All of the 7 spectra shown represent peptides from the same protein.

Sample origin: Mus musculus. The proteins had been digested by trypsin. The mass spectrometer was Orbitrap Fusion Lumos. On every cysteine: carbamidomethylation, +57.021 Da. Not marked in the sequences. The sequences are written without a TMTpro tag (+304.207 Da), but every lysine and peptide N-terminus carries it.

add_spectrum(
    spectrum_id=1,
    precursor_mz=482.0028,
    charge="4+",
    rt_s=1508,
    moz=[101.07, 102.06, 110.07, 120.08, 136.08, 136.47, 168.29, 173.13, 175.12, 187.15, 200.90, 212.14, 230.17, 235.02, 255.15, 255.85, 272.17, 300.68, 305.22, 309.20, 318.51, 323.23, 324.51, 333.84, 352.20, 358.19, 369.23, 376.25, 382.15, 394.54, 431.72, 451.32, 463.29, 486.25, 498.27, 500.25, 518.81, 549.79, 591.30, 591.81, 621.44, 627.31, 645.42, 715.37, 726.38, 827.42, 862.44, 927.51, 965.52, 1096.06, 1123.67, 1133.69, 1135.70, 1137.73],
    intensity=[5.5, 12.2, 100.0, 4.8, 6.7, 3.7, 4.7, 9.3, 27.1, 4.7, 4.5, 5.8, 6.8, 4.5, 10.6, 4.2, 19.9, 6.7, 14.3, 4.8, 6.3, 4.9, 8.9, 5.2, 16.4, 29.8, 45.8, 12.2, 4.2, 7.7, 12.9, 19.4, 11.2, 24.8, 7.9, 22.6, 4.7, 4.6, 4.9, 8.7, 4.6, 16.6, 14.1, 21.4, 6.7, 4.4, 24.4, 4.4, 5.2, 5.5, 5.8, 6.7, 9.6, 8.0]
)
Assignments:
| m/z | ion |
|---|---|
| 175.12 | y1+ +R |
| 272.17 | y2+ +P |
| 369.23 | y3+ +P |
| 498.27 | y4+ +E |
| 627.31 | y5+ +E |
| 726.38 | y6+ +V |
| 827.42 | y7+ +T |
| 376.25 | b1+ +A |
| 463.29 | b2+ +S |
| 300.68 | b3++ +H |
| 715.37 | b4+ +D |
| 358.19 | b4++ |
| 862.44 | b5+ +F |
| 431.72 | b5++ |
| 500.25 | b6++ +H |
| 333.84 | b6+++ |
| 549.79 | b7++ +V |
| 255.15 | y2-NH3+ |
| 352.20 | y3-NH3+ |
| 591.30 | b8-H2O++ |
| 102.06 | immonium E |
| 110.07 | immonium H |
| 120.08 | immonium F |
| 305.22 | cleaved tag |
Hits:
- ASHDFHVTVEEPPR: confident, 99%

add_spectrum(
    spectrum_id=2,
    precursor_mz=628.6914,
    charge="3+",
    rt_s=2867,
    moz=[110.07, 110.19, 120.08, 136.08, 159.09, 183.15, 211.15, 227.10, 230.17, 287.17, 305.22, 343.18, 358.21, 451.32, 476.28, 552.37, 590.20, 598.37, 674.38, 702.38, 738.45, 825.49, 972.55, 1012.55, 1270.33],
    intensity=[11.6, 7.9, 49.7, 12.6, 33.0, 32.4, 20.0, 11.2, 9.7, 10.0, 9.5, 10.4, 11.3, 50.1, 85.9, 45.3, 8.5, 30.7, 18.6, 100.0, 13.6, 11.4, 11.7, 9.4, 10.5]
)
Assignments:
| m/z | ion |
|---|---|
| 451.32 | y1+ +K |
| 552.37 | y2+ +T |
| 738.45 | y3+ +W |
| 825.49 | y4+ +S |
| 972.55 | y5+ +F |
| 476.28 | b2+ +GN |
| 702.38 | b4+ +PE |
| 674.38 | a4+ |
| 183.15 | internal-PI-CO |
| 211.15 | internal-PI |
| 227.10 | internal-PE |
| 358.21 | internal-PIF |
| 120.08 | immonium F |
| 159.09 | immonium W |
| 305.22 | cleaved tag |
Hits:
- GNPEPIFSWTK: confident, 99%

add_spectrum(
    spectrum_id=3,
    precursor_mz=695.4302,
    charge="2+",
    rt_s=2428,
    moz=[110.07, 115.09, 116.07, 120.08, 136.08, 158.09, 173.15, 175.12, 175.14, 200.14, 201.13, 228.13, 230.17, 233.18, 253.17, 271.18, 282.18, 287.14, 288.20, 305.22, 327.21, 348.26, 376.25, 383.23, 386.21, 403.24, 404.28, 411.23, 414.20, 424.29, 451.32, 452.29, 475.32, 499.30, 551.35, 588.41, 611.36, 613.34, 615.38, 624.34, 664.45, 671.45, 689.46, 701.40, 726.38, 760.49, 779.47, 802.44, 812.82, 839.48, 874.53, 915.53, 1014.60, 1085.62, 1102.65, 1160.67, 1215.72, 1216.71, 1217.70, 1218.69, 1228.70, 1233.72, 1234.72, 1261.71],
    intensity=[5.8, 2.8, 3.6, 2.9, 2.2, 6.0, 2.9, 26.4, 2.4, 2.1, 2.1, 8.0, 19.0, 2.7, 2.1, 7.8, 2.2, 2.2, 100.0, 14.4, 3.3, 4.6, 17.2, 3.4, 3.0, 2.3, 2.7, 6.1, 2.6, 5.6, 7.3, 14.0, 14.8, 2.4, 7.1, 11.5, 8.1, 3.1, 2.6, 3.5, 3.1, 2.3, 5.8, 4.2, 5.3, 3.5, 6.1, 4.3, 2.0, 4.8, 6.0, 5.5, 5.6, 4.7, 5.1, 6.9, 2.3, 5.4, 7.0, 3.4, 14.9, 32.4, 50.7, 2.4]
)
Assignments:
| m/z | ion |
|---|---|
| 175.12 | y1+ +R |
| 288.20 | y2+ +I |
| 403.24 | y3+ +D |
| 701.40 | y6+ +ANL |
| 802.44 | y7+ +T |
| 915.53 | y8+ +I |
| 1014.60 | y9+ +V |
| 376.25 | b1+ +A |
| 475.32 | b2+ +V |
| 588.41 | b3+ +I |
| 689.46 | b4+ +T |
| 760.49 | b5+ +A |
| 874.53 | b6+ +N |
| 1102.65 | b8+ +LD |
| 1215.72 | b9+ +I |
| 158.09 | y1-NH3+ |
| 271.18 | y2-NH3+ |
| 386.21 | y3-NH3+ |
| 499.30 | y4-NH3+ |
| 613.34 | y5-NH3+ |
| 671.45 | b4-H2O+ |
| 1085.62 | b8-NH3+ |
| 348.26 | a1+ |
| 200.14 | internal-NL-CO |
| 228.13 | internal-NL |
| 287.14 | internal-TAN |
| 414.20 | internal-ANLD |
| 305.22 | cleaved tag |
Hits:
- AVITANLDIR: probable, 90%

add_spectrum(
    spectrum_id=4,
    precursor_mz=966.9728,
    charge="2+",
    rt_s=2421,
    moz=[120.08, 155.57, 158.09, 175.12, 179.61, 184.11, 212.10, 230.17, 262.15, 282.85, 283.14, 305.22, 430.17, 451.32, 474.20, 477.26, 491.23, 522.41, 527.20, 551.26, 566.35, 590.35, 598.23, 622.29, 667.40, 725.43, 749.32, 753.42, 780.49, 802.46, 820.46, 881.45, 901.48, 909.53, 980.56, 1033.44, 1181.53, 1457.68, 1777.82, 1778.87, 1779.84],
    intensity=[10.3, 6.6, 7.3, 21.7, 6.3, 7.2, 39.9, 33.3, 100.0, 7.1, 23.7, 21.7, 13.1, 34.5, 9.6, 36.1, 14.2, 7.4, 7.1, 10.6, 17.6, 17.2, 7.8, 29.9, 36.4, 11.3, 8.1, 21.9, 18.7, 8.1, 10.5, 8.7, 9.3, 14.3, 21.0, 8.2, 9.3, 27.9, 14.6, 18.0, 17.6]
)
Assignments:
| m/z | ion |
|---|---|
| 175.12 | y1+ +R |
| 262.15 | y2+ +S |
| 491.23 | y4+ +ND |
| 749.32 | y6+ +EE |
| 1033.44 | y9+ +ANV |
| 477.26 | b2+ +GD |
| 590.35 | b3+ +L |
| 753.42 | b4+ +Y |
| 158.09 | y1-NH3+ |
| 474.20 | y4-NH3+ |
| 120.08 | immonium F |
| 305.22 | cleaved tag |
Hits:
- GDLYFANVEENDSR: confident, 99%

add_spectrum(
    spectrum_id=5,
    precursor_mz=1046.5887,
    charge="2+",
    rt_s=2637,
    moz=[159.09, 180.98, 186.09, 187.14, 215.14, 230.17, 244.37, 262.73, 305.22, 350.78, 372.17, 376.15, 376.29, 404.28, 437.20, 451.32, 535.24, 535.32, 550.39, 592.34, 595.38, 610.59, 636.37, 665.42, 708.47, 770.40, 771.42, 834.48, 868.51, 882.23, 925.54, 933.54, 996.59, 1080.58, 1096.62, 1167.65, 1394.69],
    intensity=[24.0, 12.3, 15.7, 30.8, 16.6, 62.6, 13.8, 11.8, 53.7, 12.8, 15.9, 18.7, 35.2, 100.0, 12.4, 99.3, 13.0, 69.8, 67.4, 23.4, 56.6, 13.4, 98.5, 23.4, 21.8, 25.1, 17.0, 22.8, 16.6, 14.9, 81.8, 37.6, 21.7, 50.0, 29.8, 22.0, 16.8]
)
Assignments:
| m/z | ion |
|---|---|
| 451.32 | y1+ +K |
| 550.39 | y2+ +V |
| 665.42 | y3+ +D |
| 925.54 | y5+ +PY |
| 404.28 | b1+ +V |
| 535.32 | b2+ +M |
| 636.37 | b3+ +T |
| 834.48 | b5+ +PT |
| 933.54 | b6+ +V |
| 1096.62 | b7+ +Y |
| 1167.65 | b8+ +A |
| 376.29 | a1+ |
| 376.15 | internal-PYD |
| 305.22 | cleaved tag |
Hits:
- VMTPTVYAPYDVK: confident, 99%

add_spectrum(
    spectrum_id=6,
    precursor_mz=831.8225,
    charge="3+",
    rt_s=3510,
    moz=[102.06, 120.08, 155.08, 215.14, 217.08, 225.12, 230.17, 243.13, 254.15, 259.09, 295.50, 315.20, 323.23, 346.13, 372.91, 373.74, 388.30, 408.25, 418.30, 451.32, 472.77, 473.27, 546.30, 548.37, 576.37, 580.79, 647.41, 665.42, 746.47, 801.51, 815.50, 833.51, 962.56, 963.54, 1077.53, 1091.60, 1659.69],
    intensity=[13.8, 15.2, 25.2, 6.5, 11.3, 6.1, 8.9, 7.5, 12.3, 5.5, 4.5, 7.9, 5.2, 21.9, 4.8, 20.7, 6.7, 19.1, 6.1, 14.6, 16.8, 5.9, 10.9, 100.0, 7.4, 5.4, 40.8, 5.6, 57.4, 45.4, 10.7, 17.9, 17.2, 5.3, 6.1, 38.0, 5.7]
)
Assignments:
| m/z | ion |
|---|---|
| 451.32 | y1+ +K |
| 548.37 | y2+ +P |
| 801.51 | y5+ +PGV |
| 418.30 | b1+ +L |
| 576.37 | b3+ +GT |
| 647.41 | b4+ +A |
| 746.47 | b5+ +V |
| 833.51 | b6+ +S |
| 962.56 | b7+ +E |
| 1091.60 | b8+ +E |
| 815.50 | b6-H2O+ |
| 155.08 | internal-PG |
| 215.14 | internal-EI-CO |
| 217.08 | internal-SE |
| 225.12 | internal-EI-H2O |
| 243.13 | internal-EI |
| 254.15 | internal-VPG |
| 259.09 | internal-EE |
| 346.13 | internal-SEE |
| 102.06 | immonium E |
| 120.08 | immonium F |
Hits:
- LGTAVSEEIEFIVPGVPK: confident, 99%

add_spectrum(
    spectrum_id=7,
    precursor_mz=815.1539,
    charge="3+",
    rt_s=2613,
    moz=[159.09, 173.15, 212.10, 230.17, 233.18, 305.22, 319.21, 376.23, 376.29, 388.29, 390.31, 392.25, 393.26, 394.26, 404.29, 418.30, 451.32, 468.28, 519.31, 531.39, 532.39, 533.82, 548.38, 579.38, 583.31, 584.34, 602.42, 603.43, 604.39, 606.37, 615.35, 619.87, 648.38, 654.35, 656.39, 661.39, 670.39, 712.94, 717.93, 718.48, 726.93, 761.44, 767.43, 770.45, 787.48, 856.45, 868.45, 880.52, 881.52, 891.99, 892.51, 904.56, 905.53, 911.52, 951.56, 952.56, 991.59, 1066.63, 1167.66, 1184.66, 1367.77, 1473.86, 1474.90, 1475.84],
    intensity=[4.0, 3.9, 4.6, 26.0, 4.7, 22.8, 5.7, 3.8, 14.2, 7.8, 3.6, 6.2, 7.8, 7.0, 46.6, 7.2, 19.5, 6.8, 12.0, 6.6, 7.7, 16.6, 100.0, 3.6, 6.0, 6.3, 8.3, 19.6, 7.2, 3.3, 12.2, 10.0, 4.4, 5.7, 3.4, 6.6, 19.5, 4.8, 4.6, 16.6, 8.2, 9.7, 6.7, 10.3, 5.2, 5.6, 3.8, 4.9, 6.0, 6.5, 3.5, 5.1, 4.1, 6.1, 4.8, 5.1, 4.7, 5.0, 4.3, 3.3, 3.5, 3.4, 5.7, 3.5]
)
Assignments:
| m/z | ion |
|---|---|
| 451.32 | y1+ +K |
| 548.38 | y2+ +P |
| 718.48 | y4+ +GL |
| 904.56 | y5+ +W |
| 991.59 | y6+ +S |
| 404.29 | b1+ +V |
| 519.31 | b2+ +D |
| 1066.63 | b4+ +KD |
| 533.82 | b4++ |
| 584.34 | b5++ +T |
| 619.87 | b6++ +A |
| 670.39 | b7++ +T |
| 726.93 | b8++ +L |
| 770.45 | b9++ +S |
| 891.99 | b11++ +WG |
| 661.39 | b7-H2O++ |
| 717.93 | b8-H2O++ |
| 761.44 | b9-H2O++ |
| 376.29 | a1+ |
| 159.09 | immonium W |
| 305.22 | cleaved tag |
Hits:
- VDKDTATLSWGLPK: confident, 99%

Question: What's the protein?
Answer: Neural cell adhesion molecule L1-like protein (Chl1, P70232).

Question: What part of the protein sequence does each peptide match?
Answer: GNPEPIFSWTK (61-71), LGTAVSEEIEFIVPGVPK (115-132), GDLYFANVEENDSR (186-199), ASHDFHVTVEEPPR (319-332), AVITANLDIR (503-512), VMTPTVYAPYDVK (772-784), VDKDTATLSWGLPK (927-940).

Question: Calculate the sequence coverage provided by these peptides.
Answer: In residues: 94 of 1209, or 8%.